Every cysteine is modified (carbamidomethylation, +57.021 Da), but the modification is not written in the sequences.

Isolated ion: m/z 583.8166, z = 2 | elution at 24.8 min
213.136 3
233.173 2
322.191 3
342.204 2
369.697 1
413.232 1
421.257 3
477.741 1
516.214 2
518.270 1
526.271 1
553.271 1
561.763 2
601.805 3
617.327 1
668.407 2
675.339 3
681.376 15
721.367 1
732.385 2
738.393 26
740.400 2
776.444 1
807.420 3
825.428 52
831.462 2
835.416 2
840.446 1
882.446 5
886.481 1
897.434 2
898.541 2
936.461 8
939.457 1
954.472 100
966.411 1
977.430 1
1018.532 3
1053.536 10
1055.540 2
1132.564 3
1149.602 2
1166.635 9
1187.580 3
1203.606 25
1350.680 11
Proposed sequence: LVESGPYVFR (confidence 99%)
Modifications: none; Monoisotopic mass: 1165.6132 Da; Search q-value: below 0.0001
Fragment annotation:
mz,ion
322.191,y2
421.257,y3
681.376,y5
738.393,y6
369.697,y6++
825.428,y7
954.472,y8
477.741,y8++
1053.536,y9
342.204,b3
721.367,y6-NH3
807.420,y7-H2O
936.461,y8-H2O
518.270,y9-H2O++

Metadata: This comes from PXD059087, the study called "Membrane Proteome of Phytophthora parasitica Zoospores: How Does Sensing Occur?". The material is from Phytophthora nicotianae. Experimental condition: material: zoospore flagella membrane fraction; time: zoospore stage; medium: V8 liquid medium, then 2% water agar for 7 days, zoospores released in water; extract: membrane-enriched (Mem-PER), SDS-PAGE gel band in-gel tryptic digest. Cleaved with trypsin. The measurements were made on timsTOF Pro.